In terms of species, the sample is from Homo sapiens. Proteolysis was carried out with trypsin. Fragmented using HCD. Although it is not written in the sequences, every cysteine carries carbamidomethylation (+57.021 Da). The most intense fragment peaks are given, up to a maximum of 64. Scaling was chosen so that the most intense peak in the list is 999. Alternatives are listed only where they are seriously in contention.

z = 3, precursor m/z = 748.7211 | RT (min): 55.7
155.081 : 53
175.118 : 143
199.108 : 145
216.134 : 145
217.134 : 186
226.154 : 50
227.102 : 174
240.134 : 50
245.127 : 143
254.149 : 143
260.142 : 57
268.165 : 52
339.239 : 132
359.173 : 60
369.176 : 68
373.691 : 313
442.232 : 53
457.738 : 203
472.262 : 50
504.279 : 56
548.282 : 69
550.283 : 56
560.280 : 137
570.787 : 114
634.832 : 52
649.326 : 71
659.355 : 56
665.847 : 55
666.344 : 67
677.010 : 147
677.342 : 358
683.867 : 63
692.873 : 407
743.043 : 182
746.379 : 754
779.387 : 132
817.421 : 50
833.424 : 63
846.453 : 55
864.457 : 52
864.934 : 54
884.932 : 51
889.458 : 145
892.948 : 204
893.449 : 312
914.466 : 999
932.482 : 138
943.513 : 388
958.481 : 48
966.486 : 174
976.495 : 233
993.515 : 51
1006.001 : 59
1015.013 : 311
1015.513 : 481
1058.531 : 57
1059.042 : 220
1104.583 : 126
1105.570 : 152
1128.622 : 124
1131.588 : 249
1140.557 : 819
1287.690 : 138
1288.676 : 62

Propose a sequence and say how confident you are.
KSPFGGLGTMKPEPAPTSAGASR
Posterior probability: 0.99

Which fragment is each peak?
175.118 is y1 +R; 548.282 is y6; 649.326 is y7 +T; 746.379 is y8 +P; 373.691 is y8^2+; 817.421 is y9 +A; 914.466 is y10 +P; 457.738 is y10^2+; 1140.557 is y12 +PE; 570.787 is y12^2+; 634.832 is y13^2+ +K; 779.387 is y16^2+ +GTM; 892.948 is y19^2+ +GGL; 966.486 is y20^2+ +F; 1015.013 is y21^2+ +P; 677.010 is y21^3+; 1058.531 is y22^2+ +S; 216.134 is b2 +KS; 976.495 is b10; 1104.583 is b11 +K; 665.847 is b13^2+ +PE; 245.127 is y2-NH3; 1006.001 is y21-H2O^2+; 199.108 is b2-NH3; 958.481 is b10-H2O; 743.043 is prec-NH3^3+; 226.154 is KP internal; 227.102 is PE internal; 260.142 is MK internal; 359.173 is PFGG internal; 666.344 is b13^2+ M+1; 893.449 is y19^2+ M+1; 1015.513 is y21^2+ M+1